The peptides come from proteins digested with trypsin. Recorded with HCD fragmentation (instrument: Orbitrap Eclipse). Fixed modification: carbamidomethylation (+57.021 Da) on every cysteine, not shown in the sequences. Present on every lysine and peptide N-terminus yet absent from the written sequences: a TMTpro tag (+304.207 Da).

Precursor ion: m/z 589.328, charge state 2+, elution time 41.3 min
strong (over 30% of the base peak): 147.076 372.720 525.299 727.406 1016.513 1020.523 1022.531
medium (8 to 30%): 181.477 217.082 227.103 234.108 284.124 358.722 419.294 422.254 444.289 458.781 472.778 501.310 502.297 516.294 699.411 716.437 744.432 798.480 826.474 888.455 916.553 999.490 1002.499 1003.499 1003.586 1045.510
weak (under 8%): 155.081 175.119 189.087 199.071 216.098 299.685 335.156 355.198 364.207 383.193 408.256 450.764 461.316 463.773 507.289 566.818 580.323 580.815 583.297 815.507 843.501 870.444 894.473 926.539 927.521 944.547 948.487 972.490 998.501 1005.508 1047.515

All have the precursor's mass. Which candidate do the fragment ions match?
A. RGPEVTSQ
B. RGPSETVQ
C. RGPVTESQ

A
The matched b and y ions number 11 for A, 3 for B and 8 for C.

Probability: 0.98
Fragment assignments: 372.72 [b4^2], 727.41 [b4-NH3], 147.08 [y1], 234.11 [y2], 744.43 [b4], 501.31 [b2-NH3], 217.08 [y2-NH3], 284.12 [internal-GPE], 826.47 [b5-NH3], 472.78 [b6^2], 916.55 [a6], 516.29 [b7^2], 716.44 [a4], 422.25 [b5^2], 463.77 [b6-H2O^2], 461.32 [b1], 383.19 [internal-GPEV], 580.82 [precursor-NH3^2], 216.10 [y2-H2O], 944.55 [b6], 580.32 [precursor-H2O^2], 364.21 [b4-NH3^2], 507.29 [b7-H2O^2], 843.50 [b5], 927.52 [b6-NH3], 926.54 [b6-H2O], 335.16 [y3], 815.51 [a5]